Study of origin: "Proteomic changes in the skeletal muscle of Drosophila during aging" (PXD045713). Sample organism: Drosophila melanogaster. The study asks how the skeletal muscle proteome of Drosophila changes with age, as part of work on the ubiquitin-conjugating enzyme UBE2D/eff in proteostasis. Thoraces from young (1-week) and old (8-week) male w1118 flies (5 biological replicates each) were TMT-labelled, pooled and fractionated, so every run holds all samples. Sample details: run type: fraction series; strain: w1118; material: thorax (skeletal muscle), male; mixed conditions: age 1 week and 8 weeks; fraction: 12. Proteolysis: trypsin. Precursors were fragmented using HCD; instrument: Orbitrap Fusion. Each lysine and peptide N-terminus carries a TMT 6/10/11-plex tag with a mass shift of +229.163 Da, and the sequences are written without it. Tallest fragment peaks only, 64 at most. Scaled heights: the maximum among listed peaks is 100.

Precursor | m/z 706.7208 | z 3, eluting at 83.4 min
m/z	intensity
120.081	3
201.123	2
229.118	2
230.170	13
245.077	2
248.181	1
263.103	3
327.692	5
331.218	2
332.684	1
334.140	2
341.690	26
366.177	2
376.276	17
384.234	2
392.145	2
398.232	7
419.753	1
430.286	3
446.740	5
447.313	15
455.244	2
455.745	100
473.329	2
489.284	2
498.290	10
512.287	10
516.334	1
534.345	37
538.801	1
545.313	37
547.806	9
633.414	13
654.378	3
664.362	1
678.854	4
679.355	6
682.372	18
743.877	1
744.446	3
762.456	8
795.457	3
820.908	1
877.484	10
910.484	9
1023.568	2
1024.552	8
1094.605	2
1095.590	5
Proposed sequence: TVDHLDIAFDEVSAK (confidence 0.99)
PTMs: only the fixed ones; Chemical formula: C89[13C]8H154N20[15N]2O30; Theoretical neutral mass: 2117.1410 Da; Precursor mass error: -0.2 ppm; Bond coverage: 14 of 14; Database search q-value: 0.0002; Source protein: Cytoplasmic phosphatidylinositol transfer protein 1 (rdgBbeta, Q9U9P7); Observed mass: 2117.141 Da
Fragment annotation:
ion	m/z
Imm-F	120.081
internal-LD-CO	201.123
internal-LD	229.118
whole tag	230.170
internal-DE	245.077
internal-FD	263.103
b1	331.218
b4-H2O(2+)	332.684
internal-AFD	334.140
b4(2+)	341.690
internal-DHL	366.177
y1	376.276
internal-FDE	392.145
b5(2+)	398.232
b2	430.286
b6-H2O(2+)	446.740
y2	447.313
b6(2+)	455.745
b7(2+)	512.287
y3-H2O	516.334
y3	534.345
b8-H2O(2+)	538.801
b3	545.313
b8(2+)	547.806
y4	633.414
a4	654.378
b4-H2O	664.362
b10(2+)	678.854
b10(2+) isotope	679.355
b4	682.372
y5-H2O	744.446
y5	762.456
b5	795.457
y6	877.484
b6	910.484
b7	1023.568
y7	1024.552
b8	1094.605
y8	1095.590